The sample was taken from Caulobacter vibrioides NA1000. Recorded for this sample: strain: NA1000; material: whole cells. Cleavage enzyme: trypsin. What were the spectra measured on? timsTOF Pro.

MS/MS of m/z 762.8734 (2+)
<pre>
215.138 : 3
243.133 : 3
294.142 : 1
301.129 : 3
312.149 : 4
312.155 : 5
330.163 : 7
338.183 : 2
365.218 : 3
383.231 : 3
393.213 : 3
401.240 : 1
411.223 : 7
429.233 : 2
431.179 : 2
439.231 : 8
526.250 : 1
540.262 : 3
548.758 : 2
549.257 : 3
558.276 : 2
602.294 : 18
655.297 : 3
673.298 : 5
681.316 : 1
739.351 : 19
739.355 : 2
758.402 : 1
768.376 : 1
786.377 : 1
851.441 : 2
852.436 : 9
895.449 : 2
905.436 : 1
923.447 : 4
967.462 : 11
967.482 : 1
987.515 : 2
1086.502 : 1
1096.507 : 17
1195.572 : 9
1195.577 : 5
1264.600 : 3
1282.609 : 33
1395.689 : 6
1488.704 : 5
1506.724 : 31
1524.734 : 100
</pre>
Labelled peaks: y2 = 338.183; y3 = 439.231; y4 = 602.294; y5 = 739.351; y6 = 852.436; y7 = 967.462; y8 = 1096.507; y8 2+ = 548.758; y9 = 1195.572; y10 = 1282.609; y11 = 1395.689; b2 = 243.133; b3 = 330.163; b4 = 429.233; b5 = 558.276; b6 = 673.298; b7 = 786.377; b8 = 923.447; b9 = 1086.502; y10-H2O = 1264.600; b3-H2O = 312.155; b4-H2O = 411.223; b5-H2O = 540.262; b6-H2O = 655.297; b7-H2O = 768.376; b8-H2O = 905.436; a2 = 215.138; a4 = 401.240; a8 = 895.449; prec = 1524.734; int(HY) = 301.129; int(SVED) = 431.179; y8 2+ isotope = 549.257
Candidate: ELSVEDLHYTYR
Confidence: near certain
Modifications: none
Calculated mass: 1523.7256 Da
Mass error: +4.3 ppm
Matched intensity: 82%
Bonds covered: 10 of 11
Organism: Caulobacter vibrioides
Measured neutral mass: 1523.732 Da